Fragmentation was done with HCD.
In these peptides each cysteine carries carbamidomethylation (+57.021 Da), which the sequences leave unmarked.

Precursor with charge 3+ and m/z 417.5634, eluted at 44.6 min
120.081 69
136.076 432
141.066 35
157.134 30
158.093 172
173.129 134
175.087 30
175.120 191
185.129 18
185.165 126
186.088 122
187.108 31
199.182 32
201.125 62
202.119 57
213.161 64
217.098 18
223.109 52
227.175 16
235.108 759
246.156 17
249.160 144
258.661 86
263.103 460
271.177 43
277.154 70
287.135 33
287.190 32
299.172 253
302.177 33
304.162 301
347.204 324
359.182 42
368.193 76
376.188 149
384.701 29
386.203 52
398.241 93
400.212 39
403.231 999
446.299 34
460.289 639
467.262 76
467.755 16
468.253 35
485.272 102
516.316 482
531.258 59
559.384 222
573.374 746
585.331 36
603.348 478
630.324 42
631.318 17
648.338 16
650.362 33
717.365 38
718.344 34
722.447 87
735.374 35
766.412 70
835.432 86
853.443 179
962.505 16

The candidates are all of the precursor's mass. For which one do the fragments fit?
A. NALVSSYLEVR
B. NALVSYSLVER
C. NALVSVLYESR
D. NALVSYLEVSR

(B)

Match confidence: confident, 99%
Annotation: [(136.076, "immonium Y"), (157.134, "int AL-CO"), (158.093, "a2"), (173.129, "int SL-CO"), (175.120, "y1"), (185.129, "int AL"), (185.165, "int LV-CO"), (186.088, "b2"), (187.108, "int VS"), (201.125, "int SL"), (202.119, "y3(2+)"), (213.161, "int LV"), (258.661, "y4(2+)"), (271.177, "a3"), (287.135, "y2-NH3"), (299.172, "b3"), (302.177, "y5(2+)"), (304.162, "y2"), (386.203, "y3-NH3"), (398.241, "b4"), (403.231, "y3"), (467.262, "b5-H2O"), (467.755, "y8-H2O(2+)"), (485.272, "b5"), (516.316, "y4"), (585.331, "y5-H2O"), (603.348, "y5"), (630.324, "b6-H2O"), (648.338, "b6"), (717.365, "b7-H2O"), (718.344, "b7-NH3"), (735.374, "b7"), (766.412, "y6"), (835.432, "y7-H2O"), (853.443, "y7")]